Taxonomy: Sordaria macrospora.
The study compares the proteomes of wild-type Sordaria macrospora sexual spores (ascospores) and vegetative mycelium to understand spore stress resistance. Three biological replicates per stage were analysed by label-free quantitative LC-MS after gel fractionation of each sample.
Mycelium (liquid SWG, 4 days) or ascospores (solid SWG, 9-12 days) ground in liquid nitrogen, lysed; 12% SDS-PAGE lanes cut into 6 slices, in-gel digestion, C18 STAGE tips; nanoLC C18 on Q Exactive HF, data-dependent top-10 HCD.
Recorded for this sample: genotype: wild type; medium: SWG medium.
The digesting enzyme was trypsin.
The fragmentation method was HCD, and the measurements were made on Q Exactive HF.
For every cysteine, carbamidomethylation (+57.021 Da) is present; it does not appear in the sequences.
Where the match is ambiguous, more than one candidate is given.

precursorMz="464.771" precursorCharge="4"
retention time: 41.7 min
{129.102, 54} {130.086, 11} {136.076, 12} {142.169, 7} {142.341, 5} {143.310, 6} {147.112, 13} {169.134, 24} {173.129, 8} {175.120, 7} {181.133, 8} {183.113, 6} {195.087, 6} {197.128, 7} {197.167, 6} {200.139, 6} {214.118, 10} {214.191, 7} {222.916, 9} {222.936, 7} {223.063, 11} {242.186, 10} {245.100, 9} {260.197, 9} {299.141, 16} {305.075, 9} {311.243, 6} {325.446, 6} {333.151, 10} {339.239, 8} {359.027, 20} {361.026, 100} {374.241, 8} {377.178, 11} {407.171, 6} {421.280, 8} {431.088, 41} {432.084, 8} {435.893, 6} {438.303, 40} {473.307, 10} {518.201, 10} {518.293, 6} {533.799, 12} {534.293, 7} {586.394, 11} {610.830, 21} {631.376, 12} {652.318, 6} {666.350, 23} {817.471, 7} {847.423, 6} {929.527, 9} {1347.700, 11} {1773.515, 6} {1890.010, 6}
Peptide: KIPVPTPGHDEVLVNIK (confidence 99%)
Calculated mass: 1855.0567 Da; Explained intensity: 33%; Observed mass: 1855.055 Da; Order not fixed by the main ion series: K1-I2, P5-T6, P7-G8, D10-V12
Identified fragments:
- 129.10: y1-18
- 130.09: y1-17
- 147.11: y1
- 214.19: a2
- 242.19: b2
- 260.20: y2
- 311.24: a3
- 339.24: b3
- 374.24: y3
- 421.28: b4-17
- 438.30: b4
- 473.31: y4
- 533.80: y9^2
- 586.39: y5
- 610.83: y11^2
- 929.53: y8